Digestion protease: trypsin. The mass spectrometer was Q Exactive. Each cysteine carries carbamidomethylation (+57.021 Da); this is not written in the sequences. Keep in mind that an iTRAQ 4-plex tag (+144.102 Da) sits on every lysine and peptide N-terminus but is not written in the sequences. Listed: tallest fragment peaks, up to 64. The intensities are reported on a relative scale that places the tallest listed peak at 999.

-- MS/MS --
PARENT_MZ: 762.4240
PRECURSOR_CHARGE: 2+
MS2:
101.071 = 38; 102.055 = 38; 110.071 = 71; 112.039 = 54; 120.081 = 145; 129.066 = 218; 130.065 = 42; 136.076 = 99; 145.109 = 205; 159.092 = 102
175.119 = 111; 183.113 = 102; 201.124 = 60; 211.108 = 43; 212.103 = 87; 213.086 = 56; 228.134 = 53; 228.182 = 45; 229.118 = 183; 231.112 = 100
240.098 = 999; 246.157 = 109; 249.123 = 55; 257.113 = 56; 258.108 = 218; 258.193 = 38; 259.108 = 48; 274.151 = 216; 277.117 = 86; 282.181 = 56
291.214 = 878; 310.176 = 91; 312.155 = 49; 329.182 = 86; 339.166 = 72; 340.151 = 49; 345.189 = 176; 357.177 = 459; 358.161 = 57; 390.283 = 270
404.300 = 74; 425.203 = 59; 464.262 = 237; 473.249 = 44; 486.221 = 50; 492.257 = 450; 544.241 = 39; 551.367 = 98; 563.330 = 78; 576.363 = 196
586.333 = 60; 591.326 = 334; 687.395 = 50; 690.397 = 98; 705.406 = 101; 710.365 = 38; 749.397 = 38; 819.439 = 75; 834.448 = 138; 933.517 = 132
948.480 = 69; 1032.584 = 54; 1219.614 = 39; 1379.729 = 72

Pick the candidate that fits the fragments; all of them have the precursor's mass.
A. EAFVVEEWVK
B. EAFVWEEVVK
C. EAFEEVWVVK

The answer is A.

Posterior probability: 99%
Ion assignments: 102.055: imm(E), 120.081: imm(F), 145.109: intact tag, 159.092: imm(W), 201.124: internal VE-CO, 211.108: internal VE-H2O, 229.118: internal VE, 246.157: a(1), 274.151: b(1), 291.214: y(1), 340.151: internal VEE-H2O, 345.189: b(2), 358.161: internal VEE, 390.283: y(2), 464.262: a(3), 492.257: b(3), 544.241: internal VEEW, 563.330: a(4), 576.363: y(3), 591.326: b(4), 687.395: y(4)-H2O, 690.397: b(5), 705.406: y(4), 819.439: b(6), 834.448: y(5), 933.517: y(6), 948.480: b(7), 1032.584: y(7)